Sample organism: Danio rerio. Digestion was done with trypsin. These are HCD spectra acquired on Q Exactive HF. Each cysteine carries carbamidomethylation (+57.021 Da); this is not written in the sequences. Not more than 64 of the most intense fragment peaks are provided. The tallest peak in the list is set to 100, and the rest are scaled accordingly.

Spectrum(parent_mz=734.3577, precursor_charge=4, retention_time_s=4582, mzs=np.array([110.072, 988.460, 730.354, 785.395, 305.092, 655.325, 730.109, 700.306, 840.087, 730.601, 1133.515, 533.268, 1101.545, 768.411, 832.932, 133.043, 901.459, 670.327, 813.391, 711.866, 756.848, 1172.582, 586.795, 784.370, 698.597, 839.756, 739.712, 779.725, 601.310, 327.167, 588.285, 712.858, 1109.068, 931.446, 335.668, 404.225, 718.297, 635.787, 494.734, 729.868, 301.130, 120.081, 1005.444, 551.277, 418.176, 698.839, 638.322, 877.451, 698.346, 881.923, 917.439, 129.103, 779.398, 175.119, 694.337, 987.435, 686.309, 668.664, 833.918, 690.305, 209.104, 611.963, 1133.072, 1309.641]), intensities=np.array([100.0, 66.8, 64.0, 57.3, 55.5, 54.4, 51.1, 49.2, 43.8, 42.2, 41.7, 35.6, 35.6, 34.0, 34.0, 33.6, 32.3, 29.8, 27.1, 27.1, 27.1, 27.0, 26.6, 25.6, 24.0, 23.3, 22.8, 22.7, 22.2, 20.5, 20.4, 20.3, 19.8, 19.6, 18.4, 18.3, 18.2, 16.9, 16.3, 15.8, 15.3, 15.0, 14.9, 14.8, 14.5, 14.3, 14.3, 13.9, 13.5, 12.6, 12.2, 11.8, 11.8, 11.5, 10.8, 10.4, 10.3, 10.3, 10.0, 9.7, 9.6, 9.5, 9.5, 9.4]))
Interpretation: SGCLYHSTVQHELLHALGFNHEQTR
Match probability: 99%
Modifications: only the fixed ones
Molecular formula: C127H192N40O39S
Calculated monoisotopic mass: 2933.3991 Da
Observed mass: 2933.402 Da
Stretches of unproven order: S1-G2, S7-V9, Q23-T24
Annotation: 110.072 H immonium | 120.081 F immonium | 133.043 C(cam) immonium | 175.119 y1 | 209.104 internal-HA | 301.130 internal-YH | 305.092 b3 | 335.668 y5++ | 404.225 y3 | 418.176 b4 | 494.734 y8++ | 533.268 y4 | 551.277 y9++ | 586.795 y10++ | 588.285 b15+++ | 601.310 y15+++ | 611.963 b16+++ | 635.787 b11++ | 655.325 y11++ | 668.664 b18+++ | 670.327 y5 | 690.305 a6 | 698.346 y23++++ | 698.597 y23++++ iso1 | 700.306 b12++ | 711.866 y12++ | 718.297 b6 | 739.712 y19+++ | 756.848 b13++ | 768.411 y13++ | 784.370 y6 | 785.395 y20+++ | 813.391 b14++ | 832.932 y14++ | 839.756 y21+++ | 840.087 y21+++ iso1 | 877.451 y22+++ | 881.923 b15++ | 901.459 y15++ | 917.439 b16++ | 931.446 y7 | 987.435 b9-H2O | 988.460 y8 | 1005.444 b9 | 1101.545 y9 | 1109.068 y19++ | 1133.515 b10 | 1172.582 y10 | 1309.641 y11